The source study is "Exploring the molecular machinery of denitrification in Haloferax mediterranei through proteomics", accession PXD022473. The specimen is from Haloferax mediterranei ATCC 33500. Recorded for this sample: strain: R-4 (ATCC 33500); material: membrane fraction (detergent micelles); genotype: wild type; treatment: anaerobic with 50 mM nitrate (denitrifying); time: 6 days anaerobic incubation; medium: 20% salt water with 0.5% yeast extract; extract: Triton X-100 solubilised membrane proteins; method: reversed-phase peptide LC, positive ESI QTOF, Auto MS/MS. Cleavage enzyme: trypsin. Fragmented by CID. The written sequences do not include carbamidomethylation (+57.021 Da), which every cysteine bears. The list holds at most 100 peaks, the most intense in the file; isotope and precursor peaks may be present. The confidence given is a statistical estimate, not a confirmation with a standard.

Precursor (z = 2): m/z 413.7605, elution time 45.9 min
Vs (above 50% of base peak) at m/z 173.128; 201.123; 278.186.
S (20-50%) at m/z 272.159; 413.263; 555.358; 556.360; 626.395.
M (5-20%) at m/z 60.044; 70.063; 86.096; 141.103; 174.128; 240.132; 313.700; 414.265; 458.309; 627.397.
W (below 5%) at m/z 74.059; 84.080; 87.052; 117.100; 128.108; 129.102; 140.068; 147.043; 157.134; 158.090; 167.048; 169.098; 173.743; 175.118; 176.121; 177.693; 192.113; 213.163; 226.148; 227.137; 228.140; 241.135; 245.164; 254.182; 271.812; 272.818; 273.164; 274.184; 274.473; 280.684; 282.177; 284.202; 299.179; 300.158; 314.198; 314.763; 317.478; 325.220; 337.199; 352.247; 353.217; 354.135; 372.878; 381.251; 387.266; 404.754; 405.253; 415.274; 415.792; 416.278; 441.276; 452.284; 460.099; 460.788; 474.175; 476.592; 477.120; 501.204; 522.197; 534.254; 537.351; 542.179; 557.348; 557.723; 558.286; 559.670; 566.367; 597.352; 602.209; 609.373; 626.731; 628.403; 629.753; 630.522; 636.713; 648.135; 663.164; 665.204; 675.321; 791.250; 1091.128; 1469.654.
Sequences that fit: {"SLAPALVR": 0.99}
PTMs: none | Calculated monoisotopic mass: 825.5072 Da | Precursor mass error: -1.0 ppm | Explained intensity: 72% | Cleavages seen: 6 of 7 | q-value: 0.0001 | Neutral mass: 825.506 Da
Assigned peaks:
a1	60.044
imm(P)	70.063
imm(L/I)	86.096
y1-NH3	158.090
internal AP	169.098
a2	173.128
y1	175.118
b2	201.123
internal APA	240.132
internal APA isotope	241.135
b3	272.159
b3 isotope	273.164
y2	274.184
y5 2+	278.186
internal LAP	282.177
y6 2+	313.700
internal LAPA	353.217
internal PALV	381.251
y3	387.266
parent-H2O 2+	404.754
parent-H2O 2+ isotope	405.253
y4-NH3	441.276
y4	458.309
y5	555.358
y5 isotope	556.360
y6-NH3	609.373
y6	626.395
y6 isotope	627.397
y6 2nd isotope	628.403